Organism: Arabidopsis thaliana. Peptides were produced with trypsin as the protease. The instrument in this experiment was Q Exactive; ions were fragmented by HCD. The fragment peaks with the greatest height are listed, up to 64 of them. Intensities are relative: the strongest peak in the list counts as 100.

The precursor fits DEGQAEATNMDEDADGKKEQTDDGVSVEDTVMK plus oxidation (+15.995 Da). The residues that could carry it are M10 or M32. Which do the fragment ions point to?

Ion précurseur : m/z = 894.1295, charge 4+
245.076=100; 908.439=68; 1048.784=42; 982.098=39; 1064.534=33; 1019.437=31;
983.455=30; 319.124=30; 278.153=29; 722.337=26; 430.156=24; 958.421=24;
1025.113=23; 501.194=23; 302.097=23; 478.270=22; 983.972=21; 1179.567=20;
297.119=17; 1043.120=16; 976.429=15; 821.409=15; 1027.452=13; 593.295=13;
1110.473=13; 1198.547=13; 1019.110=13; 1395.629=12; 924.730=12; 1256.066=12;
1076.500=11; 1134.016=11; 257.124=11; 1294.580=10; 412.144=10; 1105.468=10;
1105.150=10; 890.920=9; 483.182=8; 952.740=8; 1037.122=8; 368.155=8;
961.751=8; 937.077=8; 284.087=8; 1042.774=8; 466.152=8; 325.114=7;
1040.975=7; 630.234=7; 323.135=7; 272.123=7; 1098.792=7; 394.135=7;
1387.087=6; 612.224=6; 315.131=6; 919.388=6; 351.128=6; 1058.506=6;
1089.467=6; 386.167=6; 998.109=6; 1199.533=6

Result: site M10, DEGQAEATNM[Oxidation]DEDADGKKEQTDDGVSVEDTVMK. y2 at 278.153, y8 at 908.439 and y10 at 1064.534 can be explained by M10 but not by M32.

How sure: almost certain
Peaks accounted for:
b2: 245.076
y8: 908.439
y29+++: 1048.784
y27+++: 982.098
y10: 1064.534
y2: 278.153
y6: 722.337
b4: 430.156
y26+++: 958.421
y28+++: 1025.113
b5: 501.194
b3: 302.097
y4: 478.270
y11: 1179.567
int. EGQ-H2O: 297.119
y7: 821.409
y5: 593.295
y31+++: 1110.473
y22++: 1198.547
y13: 1395.629
y25+++: 924.730
y23++: 1256.066
y20++: 1076.500
y21++: 1134.016
int. GQA: 257.124
y12: 1294.580
b4-H2O: 412.144
y16++: 890.920
b5-H2O: 483.182
b3-H2O: 284.087
y19++: 1040.975
b6: 630.234
int. AEA: 272.123
b6-H2O: 612.224
int. EGQ: 315.131
int. EGQA: 386.167